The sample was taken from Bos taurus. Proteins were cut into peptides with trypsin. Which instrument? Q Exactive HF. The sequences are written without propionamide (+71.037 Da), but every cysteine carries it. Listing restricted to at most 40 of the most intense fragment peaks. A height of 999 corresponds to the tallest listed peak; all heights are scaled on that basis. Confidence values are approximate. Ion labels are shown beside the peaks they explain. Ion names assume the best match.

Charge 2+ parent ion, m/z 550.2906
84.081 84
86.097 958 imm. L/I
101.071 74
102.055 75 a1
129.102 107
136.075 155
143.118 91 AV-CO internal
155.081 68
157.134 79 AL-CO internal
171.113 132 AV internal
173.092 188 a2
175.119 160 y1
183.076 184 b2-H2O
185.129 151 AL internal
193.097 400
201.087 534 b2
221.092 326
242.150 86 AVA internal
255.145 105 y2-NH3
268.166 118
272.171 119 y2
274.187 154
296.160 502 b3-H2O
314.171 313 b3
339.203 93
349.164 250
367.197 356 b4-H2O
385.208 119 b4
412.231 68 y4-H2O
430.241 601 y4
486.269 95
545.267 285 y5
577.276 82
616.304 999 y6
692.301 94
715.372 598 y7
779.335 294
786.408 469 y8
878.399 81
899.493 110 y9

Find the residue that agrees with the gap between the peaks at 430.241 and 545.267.
Observed difference: 115.026. Matching residue: asparagine (N) with deamidation. Residue mass: 115.027.

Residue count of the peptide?
It has 11 residues.

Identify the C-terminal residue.
R = arginine.

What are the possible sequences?
EALAVAN[+0.9840]GTPR [confident, 99%]

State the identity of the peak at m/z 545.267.
At m/z 545.267 the ion is y5, which denotes the last 5 residues (NGTPR), charge 1+.

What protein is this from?
Aldehyde dehydrogenase family 16 member A1 (ALDH16A1, A6QR56), residues 414 to 424.